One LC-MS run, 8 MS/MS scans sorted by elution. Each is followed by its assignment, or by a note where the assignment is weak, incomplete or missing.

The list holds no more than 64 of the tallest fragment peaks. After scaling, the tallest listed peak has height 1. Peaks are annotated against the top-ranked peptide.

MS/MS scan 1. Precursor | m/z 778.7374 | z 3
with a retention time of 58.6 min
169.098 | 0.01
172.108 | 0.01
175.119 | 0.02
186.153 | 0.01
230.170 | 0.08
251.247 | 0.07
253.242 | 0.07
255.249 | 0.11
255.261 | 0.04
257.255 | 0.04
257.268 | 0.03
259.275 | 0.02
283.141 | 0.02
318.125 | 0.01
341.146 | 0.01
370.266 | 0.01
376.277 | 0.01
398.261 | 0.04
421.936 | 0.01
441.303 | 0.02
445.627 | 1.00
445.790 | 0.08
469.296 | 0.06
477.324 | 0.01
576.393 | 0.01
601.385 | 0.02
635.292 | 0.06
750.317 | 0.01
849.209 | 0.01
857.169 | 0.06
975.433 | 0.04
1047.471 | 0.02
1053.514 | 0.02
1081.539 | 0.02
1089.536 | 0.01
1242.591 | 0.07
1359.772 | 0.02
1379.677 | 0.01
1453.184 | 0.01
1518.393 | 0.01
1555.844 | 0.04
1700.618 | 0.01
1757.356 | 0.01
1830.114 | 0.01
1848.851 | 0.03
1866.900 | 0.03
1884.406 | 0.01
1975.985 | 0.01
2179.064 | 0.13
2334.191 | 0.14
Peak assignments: prec at 2334.191; intact tag at 230.170; y12 at 1242.591; y6 at 635.292; b3 at 469.296; y9 at 975.433; b2 at 398.261; b12 at 1359.772; y1 at 175.119; a3 at 441.303; y7 at 750.317; a2 at 370.266; y2-NH3 at 318.125
Best hit: (tmt)-PAAPGQQGRPVAPQDAAASC(cam)R
Reliability: high

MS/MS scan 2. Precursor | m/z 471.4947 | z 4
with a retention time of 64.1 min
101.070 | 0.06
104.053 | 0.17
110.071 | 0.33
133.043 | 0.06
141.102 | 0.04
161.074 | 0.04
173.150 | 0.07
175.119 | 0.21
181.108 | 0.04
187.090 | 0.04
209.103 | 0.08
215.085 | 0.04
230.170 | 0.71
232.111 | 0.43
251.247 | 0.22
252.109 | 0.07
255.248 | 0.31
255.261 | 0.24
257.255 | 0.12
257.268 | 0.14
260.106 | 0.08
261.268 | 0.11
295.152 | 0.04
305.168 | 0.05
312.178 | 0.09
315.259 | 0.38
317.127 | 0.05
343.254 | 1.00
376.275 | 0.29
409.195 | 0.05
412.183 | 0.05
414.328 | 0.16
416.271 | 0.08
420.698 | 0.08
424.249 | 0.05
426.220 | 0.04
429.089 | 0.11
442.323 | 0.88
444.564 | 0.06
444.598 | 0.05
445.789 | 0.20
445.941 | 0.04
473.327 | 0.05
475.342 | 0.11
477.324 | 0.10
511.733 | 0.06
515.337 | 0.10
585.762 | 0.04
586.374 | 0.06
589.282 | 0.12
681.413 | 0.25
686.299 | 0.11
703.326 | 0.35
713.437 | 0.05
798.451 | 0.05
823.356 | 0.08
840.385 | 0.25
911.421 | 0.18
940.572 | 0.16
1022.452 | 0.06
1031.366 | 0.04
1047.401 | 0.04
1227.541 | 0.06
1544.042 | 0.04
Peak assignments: b1 at 343.254; b2 at 442.323; intact tag at 230.170; int(MQ-CO) at 232.111; a1 at 315.259; y5 at 703.326; Imm-H at 110.071; y6 at 840.385; y1 at 175.119; y7 at 911.421; Imm-M at 104.053; a2 at 414.328; y4 at 589.282; y5-NH3 at 686.299; y2 at 312.178; int(AH) at 209.103; y6-NH3 at 823.356; int(MQ) at 260.106; y6²⁺ at 420.698; int(HN) at 252.109; y8-NH3²⁺ at 511.733; Imm-Q at 101.070; y8-NH3 at 1022.452; y10 at 1227.541; b5 at 713.437; y3-NH3 at 409.195; int(GMQ) at 317.127; y6-NH3²⁺ at 412.183; y3 at 426.220; int(AH-CO) at 181.108; y9²⁺ at 585.762
Best hit: (tmt)-IVVN(deam)GMQAHNYNHR
Reliability: high

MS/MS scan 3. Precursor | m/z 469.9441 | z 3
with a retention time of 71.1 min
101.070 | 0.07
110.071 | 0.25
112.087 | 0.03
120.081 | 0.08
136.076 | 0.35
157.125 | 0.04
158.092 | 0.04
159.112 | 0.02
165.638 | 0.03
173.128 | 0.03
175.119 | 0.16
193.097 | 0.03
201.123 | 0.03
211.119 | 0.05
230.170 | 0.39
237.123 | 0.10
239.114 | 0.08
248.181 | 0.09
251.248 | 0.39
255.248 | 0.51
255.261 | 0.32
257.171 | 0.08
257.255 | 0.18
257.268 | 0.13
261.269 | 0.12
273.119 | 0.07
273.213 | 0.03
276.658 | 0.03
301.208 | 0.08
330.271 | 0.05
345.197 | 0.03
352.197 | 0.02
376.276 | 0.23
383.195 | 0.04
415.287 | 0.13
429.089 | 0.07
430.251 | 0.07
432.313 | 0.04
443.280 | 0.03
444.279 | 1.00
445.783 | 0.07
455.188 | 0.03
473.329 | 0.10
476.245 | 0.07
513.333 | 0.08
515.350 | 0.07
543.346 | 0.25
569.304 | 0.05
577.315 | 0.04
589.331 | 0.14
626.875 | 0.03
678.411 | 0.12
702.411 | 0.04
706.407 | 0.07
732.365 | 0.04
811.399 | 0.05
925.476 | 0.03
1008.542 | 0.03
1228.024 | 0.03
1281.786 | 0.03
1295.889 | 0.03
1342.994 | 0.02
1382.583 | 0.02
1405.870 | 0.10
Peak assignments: intact tag at 230.170; Imm-Y at 136.076; b3 at 543.346; y1 at 175.119; y5 at 589.331; b2 at 415.287; a4 at 678.411; b4 at 706.407; y2-NH3 at 273.119; a3 at 515.350; Imm-Q at 101.070; y4 at 476.245; a1 at 330.271; y1-NH3 at 158.092; y6 at 702.411; b4-NH3²⁺ at 345.197; Imm-R-NH3 at 112.087
Best hit: K(tmt)GQYILSVDR
Reliability: high

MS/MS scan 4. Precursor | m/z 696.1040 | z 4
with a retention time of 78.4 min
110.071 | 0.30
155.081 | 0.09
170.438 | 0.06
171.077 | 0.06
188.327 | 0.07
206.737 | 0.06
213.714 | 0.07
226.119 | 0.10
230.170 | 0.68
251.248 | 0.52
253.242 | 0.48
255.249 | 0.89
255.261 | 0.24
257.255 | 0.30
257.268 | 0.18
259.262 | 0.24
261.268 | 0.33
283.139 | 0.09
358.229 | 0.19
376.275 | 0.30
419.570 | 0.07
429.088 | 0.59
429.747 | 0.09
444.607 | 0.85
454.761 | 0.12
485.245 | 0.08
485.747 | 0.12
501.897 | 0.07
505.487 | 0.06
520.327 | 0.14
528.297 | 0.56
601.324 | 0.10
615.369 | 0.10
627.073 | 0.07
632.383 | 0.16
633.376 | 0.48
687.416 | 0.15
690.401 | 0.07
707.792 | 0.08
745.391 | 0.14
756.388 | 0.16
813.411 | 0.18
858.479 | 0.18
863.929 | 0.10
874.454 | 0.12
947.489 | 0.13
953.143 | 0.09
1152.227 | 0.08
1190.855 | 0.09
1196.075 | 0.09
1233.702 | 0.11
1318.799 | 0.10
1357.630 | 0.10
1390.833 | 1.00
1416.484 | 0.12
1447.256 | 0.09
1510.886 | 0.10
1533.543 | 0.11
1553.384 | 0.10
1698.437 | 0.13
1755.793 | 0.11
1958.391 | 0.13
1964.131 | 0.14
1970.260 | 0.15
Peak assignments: intact tag at 230.170; b4 at 528.297; y4 at 633.376; y1 at 376.275; b2 at 358.229; b7 at 813.411; y7 at 858.479; b6 at 756.388; y3 at 520.327; y4-H2O at 615.369; y18-NH3²⁺ at 863.929; y7²⁺ at 429.747
Best hit: (tmt)-GAP(ox)GPMGPQGATGEAGTP(ox)GAPGAP(ox)GSK(tmt)
Reliability: very low

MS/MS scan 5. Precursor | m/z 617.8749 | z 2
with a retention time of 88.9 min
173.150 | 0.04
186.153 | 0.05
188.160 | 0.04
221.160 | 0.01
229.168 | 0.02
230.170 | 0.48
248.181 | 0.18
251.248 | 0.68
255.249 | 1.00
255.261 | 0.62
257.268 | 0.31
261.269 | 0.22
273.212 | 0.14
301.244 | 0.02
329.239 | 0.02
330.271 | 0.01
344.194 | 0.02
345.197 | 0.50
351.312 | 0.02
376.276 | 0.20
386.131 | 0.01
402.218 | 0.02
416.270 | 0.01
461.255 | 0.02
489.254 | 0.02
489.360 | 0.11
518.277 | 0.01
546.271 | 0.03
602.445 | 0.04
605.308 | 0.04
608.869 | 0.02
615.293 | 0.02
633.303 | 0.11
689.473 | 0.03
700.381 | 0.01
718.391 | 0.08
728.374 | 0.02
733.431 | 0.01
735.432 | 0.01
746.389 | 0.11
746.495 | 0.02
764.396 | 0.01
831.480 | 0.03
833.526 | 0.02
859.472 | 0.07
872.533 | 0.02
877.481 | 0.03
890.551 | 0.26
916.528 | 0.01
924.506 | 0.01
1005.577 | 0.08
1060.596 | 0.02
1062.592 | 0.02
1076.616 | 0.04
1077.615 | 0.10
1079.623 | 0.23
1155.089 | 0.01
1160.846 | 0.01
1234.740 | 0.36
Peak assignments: b1 at 345.197; intact tag at 230.170; prec at 1234.740; y7 at 890.551; y1 at 376.276; b5 at 633.303; b6 at 746.389; y2 at 489.360; a6 at 718.391; b7 at 859.472; a5 at 605.308; y3 at 602.445; b4 at 546.271; y4 at 689.473; a7 at 831.480; b5-H2O at 615.293; y6 at 833.526; b3 at 489.254; b2 at 402.218; y5 at 746.495; prec-H2O²⁺ at 608.869; b6-H2O at 728.374; a3 at 461.255; y7-H2O at 872.533; a4 at 518.277
Best hit: (tmt)-N(deam)GSGSLLK(tmt)
Reliability: very high

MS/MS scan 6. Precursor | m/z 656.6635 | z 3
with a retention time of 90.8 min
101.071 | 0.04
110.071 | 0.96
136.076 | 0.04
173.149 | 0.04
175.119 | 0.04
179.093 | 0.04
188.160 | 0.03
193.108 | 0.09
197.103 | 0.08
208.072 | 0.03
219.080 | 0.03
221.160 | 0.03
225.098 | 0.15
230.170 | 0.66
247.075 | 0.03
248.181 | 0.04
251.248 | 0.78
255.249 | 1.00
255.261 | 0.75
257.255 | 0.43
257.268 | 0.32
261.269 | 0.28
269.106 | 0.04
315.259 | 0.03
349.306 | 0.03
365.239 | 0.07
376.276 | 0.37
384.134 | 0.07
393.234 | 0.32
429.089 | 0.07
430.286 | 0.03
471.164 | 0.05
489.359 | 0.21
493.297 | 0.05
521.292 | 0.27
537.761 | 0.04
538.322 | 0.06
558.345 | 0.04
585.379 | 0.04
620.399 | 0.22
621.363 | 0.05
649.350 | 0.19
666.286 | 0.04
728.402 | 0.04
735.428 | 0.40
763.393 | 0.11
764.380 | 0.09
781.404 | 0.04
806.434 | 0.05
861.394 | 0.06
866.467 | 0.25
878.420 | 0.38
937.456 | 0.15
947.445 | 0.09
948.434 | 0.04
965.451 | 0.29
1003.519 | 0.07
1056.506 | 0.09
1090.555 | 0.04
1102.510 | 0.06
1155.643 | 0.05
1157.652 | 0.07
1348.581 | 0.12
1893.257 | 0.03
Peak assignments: Imm-H at 110.071; intact tag at 230.170; y4 at 735.428; b5 at 878.420; y1 at 376.276; b1 at 393.234; b6 at 965.451; b2 at 521.292; y5 at 866.467; y3 at 620.399; y2 at 489.359; b3 at 649.350; a6 at 937.456; int(SH) at 225.098; b9 at 1348.581; b4 at 763.393; b6-H2O at 947.445; int(SH-CO) at 197.103; a1 at 365.239; y6 at 1003.519; int(HMD) at 384.134; b7 at 1102.510; b5-NH3 at 861.394; a2 at 493.297; int(N(deam)SHM) at 471.164; Imm-Q at 101.071; b6-NH3 at 948.434; int(HM) at 269.106; y7 at 1090.555; b9-NH3²⁺ at 666.286; Imm-Y at 136.076; int(MD) at 247.075; int(MD-CO) at 219.080
Best hit: (tmt)-YQQNN(deam)SHMDMLK(tmt)
Reliability: moderate
Close rivals: (tmt)-YQQN(deam)NSHMDMLK(tmt) (very low)
Positional isomers that this scan does not fully resolve.

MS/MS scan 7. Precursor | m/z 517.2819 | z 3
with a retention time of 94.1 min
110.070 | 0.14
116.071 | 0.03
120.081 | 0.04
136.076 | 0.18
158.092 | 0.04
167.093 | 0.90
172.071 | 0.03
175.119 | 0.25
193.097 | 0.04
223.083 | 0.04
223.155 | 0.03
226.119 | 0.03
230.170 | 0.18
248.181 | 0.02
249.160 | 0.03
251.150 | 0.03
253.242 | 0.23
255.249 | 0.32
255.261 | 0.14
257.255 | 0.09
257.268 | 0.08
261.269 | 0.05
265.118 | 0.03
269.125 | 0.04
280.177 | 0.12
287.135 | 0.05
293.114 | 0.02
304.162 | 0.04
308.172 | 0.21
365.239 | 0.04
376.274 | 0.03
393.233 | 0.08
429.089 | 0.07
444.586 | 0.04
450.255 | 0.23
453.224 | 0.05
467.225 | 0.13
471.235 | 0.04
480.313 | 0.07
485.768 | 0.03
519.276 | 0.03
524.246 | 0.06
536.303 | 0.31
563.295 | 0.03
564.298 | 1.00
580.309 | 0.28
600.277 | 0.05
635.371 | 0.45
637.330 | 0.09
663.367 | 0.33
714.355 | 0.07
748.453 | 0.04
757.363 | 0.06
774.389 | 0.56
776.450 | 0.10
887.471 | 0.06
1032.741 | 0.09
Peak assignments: b3 at 564.298; y5 at 774.389; a4 at 635.371; b4 at 663.367; a3 at 536.303; y4 at 580.309; y1 at 175.119; b2 at 450.255; int(IH(cam)) at 308.172; Imm-Y at 136.076; intact tag at 230.170; Imm-H at 110.070; y3 at 467.225; int(IH(cam)-CO) at 280.177; b5 at 776.450; b1 at 393.233; y5-NH3 at 757.363; y6 at 887.471; y2-NH3 at 287.135; int(H(cam)LYE) at 600.277; y1-NH3 at 158.092; a1 at 365.239; a5 at 748.453; y2 at 304.162; int(H(cam)LY) at 471.235; int(GN) at 172.071; int(YE-CO) at 265.118; b6²⁺ at 485.768; int(YE) at 293.114
Best hit: (tmt)-YGNVIH(cam)LYER
Reliability: high

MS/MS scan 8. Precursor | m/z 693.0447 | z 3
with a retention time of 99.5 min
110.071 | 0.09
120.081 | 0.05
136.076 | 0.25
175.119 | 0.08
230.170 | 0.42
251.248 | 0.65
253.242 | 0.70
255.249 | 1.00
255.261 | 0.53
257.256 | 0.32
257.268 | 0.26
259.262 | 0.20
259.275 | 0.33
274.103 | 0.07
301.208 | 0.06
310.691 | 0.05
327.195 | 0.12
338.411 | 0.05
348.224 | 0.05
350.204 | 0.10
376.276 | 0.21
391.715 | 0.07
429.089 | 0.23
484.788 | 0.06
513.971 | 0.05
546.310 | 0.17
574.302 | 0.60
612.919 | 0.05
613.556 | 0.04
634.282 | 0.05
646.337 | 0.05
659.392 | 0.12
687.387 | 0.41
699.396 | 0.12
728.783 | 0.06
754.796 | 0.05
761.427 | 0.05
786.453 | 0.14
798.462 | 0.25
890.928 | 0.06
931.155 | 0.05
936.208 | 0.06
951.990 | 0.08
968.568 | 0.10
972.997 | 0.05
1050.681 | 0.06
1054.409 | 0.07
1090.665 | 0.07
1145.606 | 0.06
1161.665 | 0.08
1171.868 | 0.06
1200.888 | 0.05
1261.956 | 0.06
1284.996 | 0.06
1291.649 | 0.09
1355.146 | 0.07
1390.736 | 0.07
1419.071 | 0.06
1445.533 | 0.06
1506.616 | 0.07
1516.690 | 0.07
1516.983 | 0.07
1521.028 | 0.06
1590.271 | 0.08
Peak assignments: b4 at 574.302; intact tag at 230.170; b5 at 687.387; y4 at 798.462; Imm-Y at 136.076; y1 at 376.276; a4 at 546.310; b6 at 786.453; a5 at 659.392; y3 at 699.396; y3²⁺ at 350.204; y6 at 968.568; Imm-H at 110.071; y8 at 1291.649; y9 at 1390.736; int(SGE) at 274.103; b1 at 301.208; y6²⁺ at 484.788; y8²⁺ at 646.337
Best hit: (tmt)-ASGEIVYC(cam)GLVH(cam)EK(tmt)
Reliability: moderate

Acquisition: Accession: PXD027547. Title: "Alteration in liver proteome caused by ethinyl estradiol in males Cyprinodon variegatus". Source species: Cyprinodon variegatus. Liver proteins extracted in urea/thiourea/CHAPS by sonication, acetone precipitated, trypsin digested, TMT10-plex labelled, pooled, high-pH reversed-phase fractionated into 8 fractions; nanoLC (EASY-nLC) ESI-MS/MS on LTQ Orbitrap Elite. Conditions of this sample: run type: fraction series; material: liver; sex: male; TMT mix: 5 ethinyl estradiol 100 ng/L pools and 5 solvent control (DMSO) pools; time: 7 days exposure. Protein digestion was performed with trypsin. The instrument in this experiment was LTQ Orbitrap Elite.